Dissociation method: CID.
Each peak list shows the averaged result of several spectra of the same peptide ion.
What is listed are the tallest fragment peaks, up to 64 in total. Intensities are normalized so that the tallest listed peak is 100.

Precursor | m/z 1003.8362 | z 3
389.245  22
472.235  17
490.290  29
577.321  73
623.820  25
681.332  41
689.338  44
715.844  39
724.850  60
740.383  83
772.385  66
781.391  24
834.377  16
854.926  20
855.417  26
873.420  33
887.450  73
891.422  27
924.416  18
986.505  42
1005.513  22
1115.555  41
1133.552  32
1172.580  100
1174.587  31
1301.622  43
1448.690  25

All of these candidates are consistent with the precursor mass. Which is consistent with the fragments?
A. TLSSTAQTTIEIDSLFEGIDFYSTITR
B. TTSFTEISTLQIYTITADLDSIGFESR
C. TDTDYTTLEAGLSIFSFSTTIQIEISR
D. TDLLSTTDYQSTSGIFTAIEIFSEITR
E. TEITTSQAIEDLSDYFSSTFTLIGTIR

Chosen: A (TLSSTAQTTIEIDSLFEGIDFYSTITR).

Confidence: confident, 99%
Ion assignments: 389.245 is y3, 472.235 is b5-H2O, 490.290 is y4, 577.321 is y5, 689.338 is b7, 715.844 is y12-H2O 2+, 724.850 is y12 2+, 740.383 is y6, 781.391 is y13 2+, 873.420 is b9-H2O, 887.450 is y7, 891.422 is b9, 986.505 is b10-H2O, 1115.555 is y9, 1133.552 is b11, 1172.580 is y10, 1301.622 is y11, 1448.690 is b14